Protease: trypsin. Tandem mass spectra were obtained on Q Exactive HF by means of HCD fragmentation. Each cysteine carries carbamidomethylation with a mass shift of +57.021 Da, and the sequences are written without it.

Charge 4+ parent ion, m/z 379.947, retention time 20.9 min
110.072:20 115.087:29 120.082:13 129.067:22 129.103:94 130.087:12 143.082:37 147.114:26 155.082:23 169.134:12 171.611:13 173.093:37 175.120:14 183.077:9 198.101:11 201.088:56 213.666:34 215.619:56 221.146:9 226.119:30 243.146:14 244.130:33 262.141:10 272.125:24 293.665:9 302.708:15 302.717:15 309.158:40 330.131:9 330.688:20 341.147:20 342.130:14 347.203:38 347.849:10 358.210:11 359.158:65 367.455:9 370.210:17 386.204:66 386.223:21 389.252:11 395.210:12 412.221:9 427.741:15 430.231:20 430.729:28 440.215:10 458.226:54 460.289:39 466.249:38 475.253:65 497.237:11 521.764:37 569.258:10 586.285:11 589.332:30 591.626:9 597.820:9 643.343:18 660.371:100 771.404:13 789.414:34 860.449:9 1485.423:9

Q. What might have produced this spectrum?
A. KDDVQAAEAEANKK
Chance of being right: 99%
Not ruled out: -

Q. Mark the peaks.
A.
660.371	y6+
129.103	y1-H2O+
386.204	y7-H2O++
359.158	b3+
201.088	AE internal
458.226	b4+
460.289	y4+
466.249	y9++
521.764	y10-NH3++
173.093	AE-CO internal
143.082	AA internal
789.414	y7+
244.130	b2+
589.332	y5+
226.119	b2-H2O+
115.087	AA-CO internal
430.729	y8++
147.114	y1+
272.125	AAE internal
341.147	b3-H2O+
330.688	y6++
430.231	a4+
643.343	y6-NH3+
370.210	VQAA internal
243.146	NK internal
342.130	b3-NH3+
771.404	y7-H2O+
130.087	y1-NH3+
395.210	y7++
389.252	y3+
586.285	b5+
440.215	b4-H2O+
569.258	b5-NH3+
330.131	DDV internal
860.449	y8+
183.077	AE-H2O internal

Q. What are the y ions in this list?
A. y1, y3, y4, y5, y6, y7, y8 and y9.

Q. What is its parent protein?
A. Neuromodulin (GAP43, P17677), residues 56 to 69.

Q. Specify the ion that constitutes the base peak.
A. m/z 660.371 is identified as y6+, representing the last 6 residues (AEANKK), charge 1+.

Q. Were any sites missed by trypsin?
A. 2 skipped, after K1 and K13.